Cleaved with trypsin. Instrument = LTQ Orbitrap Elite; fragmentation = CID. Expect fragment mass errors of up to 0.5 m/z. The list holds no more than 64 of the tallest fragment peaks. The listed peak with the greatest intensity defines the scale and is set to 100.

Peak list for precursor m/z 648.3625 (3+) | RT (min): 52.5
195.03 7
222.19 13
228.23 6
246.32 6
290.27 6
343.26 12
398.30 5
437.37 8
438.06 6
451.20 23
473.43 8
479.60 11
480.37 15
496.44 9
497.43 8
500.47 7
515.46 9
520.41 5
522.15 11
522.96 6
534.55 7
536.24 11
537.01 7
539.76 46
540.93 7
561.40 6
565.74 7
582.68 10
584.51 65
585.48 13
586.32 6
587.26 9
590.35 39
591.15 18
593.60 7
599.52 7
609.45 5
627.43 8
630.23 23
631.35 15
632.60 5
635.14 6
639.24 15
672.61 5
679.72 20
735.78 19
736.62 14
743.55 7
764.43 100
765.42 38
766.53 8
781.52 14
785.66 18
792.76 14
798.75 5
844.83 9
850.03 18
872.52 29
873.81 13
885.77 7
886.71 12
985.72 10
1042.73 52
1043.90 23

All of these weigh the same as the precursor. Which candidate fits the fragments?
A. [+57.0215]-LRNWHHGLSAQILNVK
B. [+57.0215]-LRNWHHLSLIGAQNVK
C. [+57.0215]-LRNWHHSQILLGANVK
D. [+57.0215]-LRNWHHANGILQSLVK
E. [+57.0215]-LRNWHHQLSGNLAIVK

[+57.0215]-LRNWHHGLSAQILNVK (A). Matches among the b and y ions: 18 for A, 9 for B, 9 for C, 9 for D and 10 for E.

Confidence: probable
Marked peaks:
  228.23 y2-18
  246.32 y2
  343.26 y3-17
  451.20 b6^2
  473.43 y4
  522.15 y10^2
  536.24 b8^2
  539.76 y14^3
  590.35 y11^2
  609.45 b4-18
  627.43 b4
  679.72 b11^2
  735.78 b12^2
  764.43 b5
  765.42 b5 13C
  785.66 y7
  792.76 b13^2
  872.52 y8
  985.72 y9
  1042.73 y10
  1043.90 y10 13C